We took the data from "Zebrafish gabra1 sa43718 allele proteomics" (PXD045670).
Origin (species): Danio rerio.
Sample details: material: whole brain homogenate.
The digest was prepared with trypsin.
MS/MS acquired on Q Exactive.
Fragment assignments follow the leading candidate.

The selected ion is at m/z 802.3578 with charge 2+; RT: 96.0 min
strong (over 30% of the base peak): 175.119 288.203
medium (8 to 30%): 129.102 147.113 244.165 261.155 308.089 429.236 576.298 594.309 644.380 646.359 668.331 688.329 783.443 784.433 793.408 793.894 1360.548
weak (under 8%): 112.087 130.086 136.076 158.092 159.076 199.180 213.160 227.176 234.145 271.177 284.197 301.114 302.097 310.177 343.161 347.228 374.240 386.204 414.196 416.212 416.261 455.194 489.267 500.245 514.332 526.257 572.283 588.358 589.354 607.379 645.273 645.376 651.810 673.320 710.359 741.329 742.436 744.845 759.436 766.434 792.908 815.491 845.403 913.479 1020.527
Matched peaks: 129.102 is y1-18, 244.165 is y2, 147.113 is y1, 1360.548 is b12, 112.087 is immonium R-17, 302.097 is b3, 744.845 is y13(2+), 651.810 is y11(2+), 159.076 is a2, 130.086 is y1-17
Best hit: DADEGLESREEEPK (prob. 90%)
Modified residues: none | Chemical formula: C64H102N18O30 | Calculated monoisotopic mass: 1602.7009 Da | Precursor error: +0.1 ppm | Explained intensity: 14% | Bonds covered: 4 of 13 | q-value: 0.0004 | Protein's organism: Danio rerio | Observed mass: 1602.701 Da